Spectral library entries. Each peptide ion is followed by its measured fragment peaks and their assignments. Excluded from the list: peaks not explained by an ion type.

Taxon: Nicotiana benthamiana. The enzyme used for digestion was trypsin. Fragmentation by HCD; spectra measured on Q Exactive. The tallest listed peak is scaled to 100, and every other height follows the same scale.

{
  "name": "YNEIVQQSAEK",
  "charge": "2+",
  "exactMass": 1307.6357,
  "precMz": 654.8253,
  "mz": [250.12,261.09,278.11,390.13,407.15,434.23,690.34,789.41,902.50,1031.54],
  "h": [9,12,44,13,39,14,37,100,39,28],
  "label": ["a2","b2-17","b2","b3-17","b3","y4","y6","y7","y8","y9"]
}
Confidence: 99%

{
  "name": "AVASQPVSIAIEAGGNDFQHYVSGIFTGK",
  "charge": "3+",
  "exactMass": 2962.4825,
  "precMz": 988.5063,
  "mz": [159.08,169.13,171.11,197.13,242.15,269.12,284.16,287.14,305.18,311.17,329.18,439.23,452.25,457.24,468.28,709.39,808.46,890.43,899.43,963.95,964.45,971.51,1020.50,1056.01,1108.56,1156.08,1156.57,1205.61,1245.62,1254.14,1254.63,1365.72,1383.70,1726.81,1797.84,1926.89],
  "h": [13,9,46,13,28,10,14,15,12,9,17,14,19,13,15,20,10,15,12,14,19,14,17,26,15,16,26,9,12,50,100,25,10,18,17,11],
  "label": ["internal-AS","internal-PV-28","b2","internal-PV","b3","internal-ASQ-18","internal-PVS","internal-ASQ","y3","b4-18","b4","b5-18","y4","b5","internal-PVSIA","y7","y8","y17-18^2","y17^2","y18^2","y18^2+i","y9","y19^2","y20^2","y10","y22^2","y22^2+i","y23^2","y24-17^2","y24^2","y24^2+i","y12-18","y12","y16","y17","y18"]
}
Confidence: 99%

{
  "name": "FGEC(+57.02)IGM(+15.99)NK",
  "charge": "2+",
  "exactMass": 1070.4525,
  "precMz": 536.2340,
  "mz": [177.10,205.10,244.13,261.16,334.14,347.10,369.67,401.21,403.16,408.19,465.21,494.17,514.30,578.30,674.33,721.30,738.33,803.37,849.35,860.39,867.37,924.39],
  "h": [31,67,12,23,24,17,9,36,8,11,100,10,18,47,33,7,54,18,6,45,23,69],
  "label": ["a2","b2","y2-17","y2","b3","internal-GEC(+57.02)","y6^2","y4-64","internal-EC(+57.02)I","y3","y4","b4","y5-64","y5","y6-64","y6-17","y6","y7-64","y7-18","y8-64","y7","y8"]
}
Confidence: 99%

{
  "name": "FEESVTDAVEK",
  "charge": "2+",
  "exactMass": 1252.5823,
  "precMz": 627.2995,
  "mz": [249.12,277.12,375.22,387.19,561.29,662.33,848.43,977.47,1106.52],
  "h": [100,59,11,11,21,50,53,82,20],
  "label": ["a2","b2","y3","internal-VTDA","y5","y6","y8","y9","y10"]
}
Confidence: 99%